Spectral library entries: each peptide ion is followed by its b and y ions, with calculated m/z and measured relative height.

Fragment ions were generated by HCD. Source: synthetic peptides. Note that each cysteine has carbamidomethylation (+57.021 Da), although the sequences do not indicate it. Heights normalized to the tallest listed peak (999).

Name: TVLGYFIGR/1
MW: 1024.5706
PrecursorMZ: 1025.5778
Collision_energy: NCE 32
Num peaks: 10
175.119 999 y1
201.123 430 b2
232.140 220 y2
345.224 310 y3
371.229 430 b4
492.293 210 y4
534.292 210 b5
681.361 460 b6
712.378 180 y6
825.462 280 y7

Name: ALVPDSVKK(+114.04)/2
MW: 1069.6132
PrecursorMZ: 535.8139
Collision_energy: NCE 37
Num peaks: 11
185.128 999 b2
261.156 30 y1
284.197 40 b3
389.251 629 y2
394.219 470 y6 2+
443.753 10 y7 2+
488.319 90 y3
575.351 350 y4
690.378 320 y5
787.431 859 y6
886.499 60 y7

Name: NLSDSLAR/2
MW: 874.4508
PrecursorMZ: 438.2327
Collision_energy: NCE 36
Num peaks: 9
175.119 370 y1
228.134 160 b2
246.156 130 y2
315.166 20 b3
359.240 80 y3
446.272 709 y4
561.299 250 y5
648.331 999 y6
761.415 60 y7

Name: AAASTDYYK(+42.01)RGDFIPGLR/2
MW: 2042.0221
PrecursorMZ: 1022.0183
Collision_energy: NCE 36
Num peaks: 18
143.081 180 b2
175.119 470 y1
214.119 150 b3
288.203 40 y2
301.151 40 b4
345.224 40 y3
442.277 769 y4
555.361 100 y5
682.378 40 y11 2+
702.430 729 y6
763.909 999 y12 2+
817.457 40 y7
821.423 50 y13 2+
874.478 310 y8
950.981 40 y16 2+
1341.607 539 b12
1488.675 110 b13
1601.759 120 b14

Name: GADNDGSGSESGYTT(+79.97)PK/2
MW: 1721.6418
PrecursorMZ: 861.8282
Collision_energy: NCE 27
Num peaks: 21
129.066 60 b2
244.093 90 b3
244.166 310 y2
358.136 140 b4
425.180 180 y3
473.163 300 b5
526.227 170 y4
617.216 110 b7
689.291 70 y5
740.285 100 y14 2+
746.312 290 y6
797.799 200 y15 2+
833.344 619 y7
962.387 270 y8
977.344 60 b11
1049.419 400 y9
1106.440 999 y10
1193.472 450 y11
1250.494 829 y12
1298.477 60 b14
1365.521 290 y13

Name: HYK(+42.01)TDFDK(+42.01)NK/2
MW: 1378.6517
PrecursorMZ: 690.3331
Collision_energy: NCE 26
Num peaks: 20
147.113 150 y1
261.156 230 y2
301.130 809 b2
431.261 330 y3
471.235 180 b3
540.272 20 y8 2+
546.288 90 y4
560.259 20 b8 2+
572.283 80 b4
621.804 360 y9 2+
687.310 280 b5
693.357 310 y5
808.384 180 y6
834.378 80 b6
909.431 509 y7
949.405 390 b7
1079.537 999 y8
1119.510 320 b8
1233.553 200 b9
1242.600 599 y9

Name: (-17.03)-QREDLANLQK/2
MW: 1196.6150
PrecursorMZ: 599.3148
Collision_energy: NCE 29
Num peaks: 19
147.113 370 y1
268.140 70 b2
275.171 210 y2
348.669 90 b6 2+
388.255 140 y3
397.183 20 b3
405.691 100 b7 2+
462.233 160 b8 2+
502.298 100 y4
512.210 270 b4
573.336 80 y5
625.294 260 b5
686.420 160 y6
696.331 350 b6
801.446 40 y7
810.374 999 b7
923.458 719 b8
930.489 60 y8
1051.517 629 b9

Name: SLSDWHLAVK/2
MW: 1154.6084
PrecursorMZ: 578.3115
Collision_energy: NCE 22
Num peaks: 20
147.113 190 y1
201.123 470 b2
246.181 90 y2
288.155 80 b3
317.218 120 y3
377.224 40 y6 2+
403.182 90 b4
430.302 100 y4
434.737 40 y7 2+
478.253 999 y8 2+
534.795 110 y9 2+
567.361 160 y5
589.262 30 b5
726.321 70 b6
753.441 180 y6
839.405 90 b7
868.468 160 y7
910.442 100 b8
955.500 859 y8
1009.510 190 b9